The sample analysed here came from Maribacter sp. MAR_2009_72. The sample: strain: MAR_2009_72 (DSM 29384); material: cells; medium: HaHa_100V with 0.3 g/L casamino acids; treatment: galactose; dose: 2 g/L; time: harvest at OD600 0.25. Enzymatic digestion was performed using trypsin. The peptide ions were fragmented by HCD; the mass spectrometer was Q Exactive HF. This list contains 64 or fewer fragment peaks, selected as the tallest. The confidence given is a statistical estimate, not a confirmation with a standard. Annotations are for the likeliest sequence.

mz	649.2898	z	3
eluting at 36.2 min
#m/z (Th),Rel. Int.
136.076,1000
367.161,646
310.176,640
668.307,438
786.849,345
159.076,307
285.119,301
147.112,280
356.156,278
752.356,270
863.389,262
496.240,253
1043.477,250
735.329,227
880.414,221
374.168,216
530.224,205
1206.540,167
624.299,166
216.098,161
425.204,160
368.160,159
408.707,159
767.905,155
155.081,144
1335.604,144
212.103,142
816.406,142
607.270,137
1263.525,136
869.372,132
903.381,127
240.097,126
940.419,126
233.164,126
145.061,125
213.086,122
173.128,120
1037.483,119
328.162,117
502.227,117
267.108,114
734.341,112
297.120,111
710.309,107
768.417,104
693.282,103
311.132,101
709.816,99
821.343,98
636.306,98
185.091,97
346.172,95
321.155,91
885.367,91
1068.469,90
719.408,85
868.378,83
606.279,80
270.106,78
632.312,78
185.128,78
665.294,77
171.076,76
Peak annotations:
mz,ion
147.112,y1
310.176,y2
425.204,y3
496.240,y4
624.299,y5
752.356,y6
880.414,y7
1043.477,y8
1206.540,y9
709.816,y11^2
786.849,y13^2
159.076,b2
374.168,b5
903.381,b10
607.270,y5-17
734.341,y6-18
735.329,y6-17
863.389,y7-17
285.119,b4-18
356.156,b5-18
885.367,b10-18
346.172,a5
145.061,int SG
155.081,int PG
185.091,int PD-28
213.086,int PD
216.098,int ASG
270.106,int GPD
328.162,int QQA
367.161,int PGPD
530.224,int PGPDY
693.282,int PGPDYY
136.076,immonium Y
Plausible peptides:
#1 SASGAPGPDYYQQQADYK, 0.99
Modifications: none; Molecular formula: C85H120N22O31; Calculated mass: 1944.8490 Da; Mass error: -0.7 ppm; Share of listed intensity explained: 67%; Precursor neutral mass: 1944.848 Da; Residues the ladder does not order: S1-A2, S3-A5, P6-G7, P8-D9